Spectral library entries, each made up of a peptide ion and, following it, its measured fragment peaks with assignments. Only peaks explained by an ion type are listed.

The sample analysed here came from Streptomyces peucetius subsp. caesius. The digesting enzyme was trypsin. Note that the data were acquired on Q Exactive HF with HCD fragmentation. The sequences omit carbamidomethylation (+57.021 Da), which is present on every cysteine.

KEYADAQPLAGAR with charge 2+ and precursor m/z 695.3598
101.108 ... 85 a1+
112.087 ... 72 imm(R-NH3)
136.075 ... 207 imm(Y)
175.119 ... 346 y1+
240.135 ... 474 b2-H2O+
241.117 ... 85 b2-NH3+
258.144 ... 249 b2+
303.176 ... 115 y3+
350.136 ... 99 internal YAD
374.215 ... 100 y4+
403.196 ... 147 b3-H2O+
421.213 ... 72 b3+
492.244 ... 112 b4+
567.328 ... 105 y6-NH3+
584.352 ... 951 y6+
607.272 ... 172 b5+
678.310 ... 130 b6+
686.846 ... 110 p-NH3++
712.413 ... 318 y7+
783.448 ... 907 y8+
806.370 ... 86 b7+
898.473 ... 457 y9+
969.510 ... 473 y10+
1132.575 ... 999 y11+
1261.623 ... 374 y12+
P(correct): 99%

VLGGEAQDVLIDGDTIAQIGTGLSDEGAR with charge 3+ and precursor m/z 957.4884
197.129 ... 47 internal TI-H2O
200.103 ... 114 internal AQ
213.160 ... 50 b2+
214.155 ... 39 internal QI-CO
215.140 ... 41 internal TI
242.151 ... 38 internal QI
244.093 ... 56 internal QD
303.177 ... 146 y3+
313.187 ... 45 internal IAQ
315.130 ... 53 internal AQD
343.161 ... 37 internal QDV
357.178 ... 39 internal LGGE
389.131 ... 70 internal DGDT
401.166 ... 64 internal IDGD
414.199 ... 64 internal AQDV
432.221 ... 286 y4+
456.244 ... 52 b5+
527.284 ... 39 b6+
547.246 ... 84 y5+
634.278 ... 228 y6+
655.338 ... 43 b7+
742.369 ... 88 a8+
747.365 ... 95 y7+
752.354 ... 51 b8-H2O+
770.366 ... 132 b8+
804.384 ... 301 y8+
851.419 ... 43 b9-H2O+
869.438 ... 209 b9+
905.432 ... 208 y9+
944.444 ... 124 y10-H2O+
962.454 ... 999 y10+
965.487 ... 39 b10-NH3+
982.521 ... 199 b10+
1057.519 ... 65 y11-H2O+
1075.537 ... 260 y11+
1095.601 ... 140 b11+
1185.578 ... 42 y12-H2O+
1186.582 ... 68 y12-NH3+
1203.599 ... 142 y12+
1210.624 ... 51 b12+
1256.615 ... 42 y13-H2O+
1274.635 ... 203 y13+
1465.713 ... 93 b15-H2O+
1483.716 ... 53 b15+
P(correct): 99%

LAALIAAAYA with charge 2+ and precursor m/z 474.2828
86.097 ... 271 imm(L/I)
90.056 ... 90 y1+
136.076 ... 999 imm(Y)
143.081 ... 20 internal AA
157.134 ... 85 a2+
185.128 ... 93 b2+
214.119 ... 32 internal AAA
235.108 ... 28 y2-H2O+
253.119 ... 171 y2+
256.166 ... 154 b3+
298.212 ... 32 internal ALI
327.203 ... 85 internal IAAA
341.255 ... 37 a4+
369.250 ... 74 b4+
553.371 ... 42 b6+
624.406 ... 31 b7+
P(correct): 99%

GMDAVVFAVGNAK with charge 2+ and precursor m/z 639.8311
120.081 ... 111 imm(F)
129.103 ... 175 y1-H2O+
143.118 ... 148 internal AV-CO
147.113 ... 233 y1+
159.077 ... 126 internal DA-CO
161.074 ... 603 a2+
171.113 ... 219 internal AV
187.072 ... 147 internal DA
189.069 ... 494 b2+
218.151 ... 230 y2+
247.144 ... 96 internal VF
286.140 ... 248 internal DAV
304.097 ... 999 b3+
315.168 ... 108 y3-NH3+
318.182 ... 181 internal VFA
332.191 ... 141 y3+
342.179 ... 120 internal AVGN
347.137 ... 226 a4+
375.136 ... 417 b4+
389.212 ... 559 y4+
446.209 ... 147 a5+
474.201 ... 206 b5+
488.282 ... 377 y5+
559.322 ... 263 y6+
706.387 ... 644 y7+
805.457 ... 681 y8+
904.526 ... 217 y9+
975.570 ... 99 y10+
P(correct): 99%

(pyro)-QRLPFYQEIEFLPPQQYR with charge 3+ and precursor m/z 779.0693
175.119 ... 40 y1+
215.139 ... 18 internal EI-CO
226.119 ... 24 internal PQ
240.098 ... 15 internal QE-H2O
243.134 ... 40 internal EI
249.124 ... 20 internal EF-CO
258.107 ... 52 internal QE
268.140 ... 26 b2+
277.120 ... 18 internal EF
292.130 ... 31 internal YQ
323.172 ... 14 internal PPQ
346.180 ... 66 y5++
381.223 ... 42 b3+
394.706 ... 228 b6++
421.173 ... 18 internal YQE
451.231 ... 20 internal PPQQ
458.739 ... 25 b7++
466.241 ... 21 y3+
523.259 ... 62 b8++
594.302 ... 25 y4+
608.318 ... 12 b5-NH3+
614.295 ... 23 internal PPQQY
625.345 ... 110 b5+
691.352 ... 155 y5+
760.414 ... 14 a6+
770.405 ... 18 b6-H2O+
771.383 ... 81 b6-NH3+
788.406 ... 999 b6+
888.476 ... 13 a7+
901.491 ... 66 y7+
916.464 ... 101 b7+
1017.516 ... 25 a8+
1045.510 ... 239 b8+
1048.558 ... 85 y8+
1158.597 ... 70 b9+
1177.598 ... 72 y9+
1259.645 ... 38 a10+
1287.639 ... 282 b10+
1406.705 ... 49 a11+
1434.710 ... 120 b11+
1547.775 ... 51 b12+
P(correct): 99%